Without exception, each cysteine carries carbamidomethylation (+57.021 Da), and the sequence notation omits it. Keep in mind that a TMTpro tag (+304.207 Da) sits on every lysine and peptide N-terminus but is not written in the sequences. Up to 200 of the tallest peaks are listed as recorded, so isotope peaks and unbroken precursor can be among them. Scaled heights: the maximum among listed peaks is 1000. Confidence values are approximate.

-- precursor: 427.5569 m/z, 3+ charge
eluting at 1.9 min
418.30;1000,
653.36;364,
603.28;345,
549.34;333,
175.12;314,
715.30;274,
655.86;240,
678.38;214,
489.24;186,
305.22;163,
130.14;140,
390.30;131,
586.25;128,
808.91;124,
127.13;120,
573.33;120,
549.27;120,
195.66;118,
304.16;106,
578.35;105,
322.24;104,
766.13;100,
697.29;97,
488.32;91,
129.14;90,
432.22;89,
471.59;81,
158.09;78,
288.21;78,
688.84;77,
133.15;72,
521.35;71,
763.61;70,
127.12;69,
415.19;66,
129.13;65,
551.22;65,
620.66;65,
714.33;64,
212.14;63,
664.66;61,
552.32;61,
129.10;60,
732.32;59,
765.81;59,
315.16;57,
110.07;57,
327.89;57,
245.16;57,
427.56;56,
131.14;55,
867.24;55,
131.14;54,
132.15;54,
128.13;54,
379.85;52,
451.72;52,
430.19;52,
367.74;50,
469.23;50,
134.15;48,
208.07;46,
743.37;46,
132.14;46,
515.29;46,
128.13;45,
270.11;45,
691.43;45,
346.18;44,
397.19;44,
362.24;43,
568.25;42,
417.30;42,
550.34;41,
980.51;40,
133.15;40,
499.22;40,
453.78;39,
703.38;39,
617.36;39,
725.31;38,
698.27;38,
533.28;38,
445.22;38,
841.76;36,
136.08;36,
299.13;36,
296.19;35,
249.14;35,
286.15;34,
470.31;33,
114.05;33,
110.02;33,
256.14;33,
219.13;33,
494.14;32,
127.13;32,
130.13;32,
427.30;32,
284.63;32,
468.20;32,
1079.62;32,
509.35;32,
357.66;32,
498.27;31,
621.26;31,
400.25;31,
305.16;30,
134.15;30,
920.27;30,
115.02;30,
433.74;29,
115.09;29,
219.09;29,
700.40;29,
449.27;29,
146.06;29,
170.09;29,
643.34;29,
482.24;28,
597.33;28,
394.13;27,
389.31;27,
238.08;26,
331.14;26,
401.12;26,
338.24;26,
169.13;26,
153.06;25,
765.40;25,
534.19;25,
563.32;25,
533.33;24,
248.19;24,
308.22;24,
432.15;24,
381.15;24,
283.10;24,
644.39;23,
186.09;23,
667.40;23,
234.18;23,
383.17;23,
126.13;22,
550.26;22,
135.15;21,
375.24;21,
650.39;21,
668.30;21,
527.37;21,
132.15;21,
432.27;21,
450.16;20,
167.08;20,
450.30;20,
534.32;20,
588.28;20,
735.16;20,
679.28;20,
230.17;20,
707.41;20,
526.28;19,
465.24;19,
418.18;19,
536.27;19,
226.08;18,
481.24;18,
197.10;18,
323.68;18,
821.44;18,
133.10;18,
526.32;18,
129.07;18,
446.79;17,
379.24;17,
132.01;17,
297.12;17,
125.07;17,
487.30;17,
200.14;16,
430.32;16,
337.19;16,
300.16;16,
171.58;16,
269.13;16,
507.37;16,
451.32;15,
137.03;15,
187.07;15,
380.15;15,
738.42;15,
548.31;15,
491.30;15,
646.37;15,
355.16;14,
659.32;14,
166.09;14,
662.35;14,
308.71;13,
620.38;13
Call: IMENGQER
Confidence in the match: 0.99
Other possibilities: -
Modifications: only the fixed ones
Calculated mass: 1279.6515 Da
Precursor error: -2.1 ppm
Bonds covered: 7 of 7
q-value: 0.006
Protein match: DnaJ homolog subfamily B member 2 (DNAJB2, P25686)
Protein's organism: Homo sapiens
Observed mass: 1279.649 Da
Ion assignments: y1 at 175.12; y2 at 304.16; y3 at 432.22; y4 at 489.24; y5 at 603.28; y6 at 732.32; b1 at 418.30; b2 at 549.34; b3 at 678.38; y1-NH3 at 158.09; y2-H2O at 286.15; y3-NH3 at 415.19; y5-NH3 at 586.25; y6-NH3 at 715.30; y6-H2O++ at 357.66; a1 at 390.30; a2 at 521.35; a3 at 650.39; precursor+++ at 427.56; int GQ at 186.09; int MENG at 432.15; reporter ion at 126.13; reporter ion at 127.12; reporter ion at 127.13; reporter ion at 127.13; reporter ion at 128.13; reporter ion at 128.13; reporter ion at 129.13; reporter ion at 129.14; reporter ion at 130.13; reporter ion at 130.14; reporter ion at 131.14; reporter ion at 131.14; reporter ion at 132.14; reporter ion at 132.15; reporter ion at 132.15; reporter ion at 133.15; reporter ion at 133.15; reporter ion at 134.15; reporter ion at 134.15; reporter ion at 135.15; y2 iso1 at 305.16

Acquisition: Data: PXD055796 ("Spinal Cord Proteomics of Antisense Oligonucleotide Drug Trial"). Sample from Homo sapiens. Enzyme: trypsin. Instrument used: Orbitrap Astral. Fragmentation used: HCD.